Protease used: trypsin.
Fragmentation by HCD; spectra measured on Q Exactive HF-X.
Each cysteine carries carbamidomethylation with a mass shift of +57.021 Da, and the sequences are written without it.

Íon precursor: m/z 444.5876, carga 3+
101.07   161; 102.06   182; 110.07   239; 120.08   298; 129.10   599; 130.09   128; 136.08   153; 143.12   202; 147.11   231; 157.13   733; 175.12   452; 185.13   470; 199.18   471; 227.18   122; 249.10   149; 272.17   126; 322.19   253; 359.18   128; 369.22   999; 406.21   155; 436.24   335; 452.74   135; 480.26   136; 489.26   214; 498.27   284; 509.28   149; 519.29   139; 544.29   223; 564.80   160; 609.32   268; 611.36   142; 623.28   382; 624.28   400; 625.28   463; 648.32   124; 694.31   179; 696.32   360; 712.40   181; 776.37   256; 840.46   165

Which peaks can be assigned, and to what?
175.12 y1, 272.17 y2, 369.22 y3, 498.27 y4, 611.36 y5, 712.40 y6, 840.46 y7, 489.26 y8^2+, 227.18 b2, 480.26 y4-H2O, 544.29 y9-H2O^2+, 199.18 a2, 101.07 imm Q, 102.06 imm E, 110.07 imm H

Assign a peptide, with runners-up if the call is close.
LLQHQTLEPPR [99%]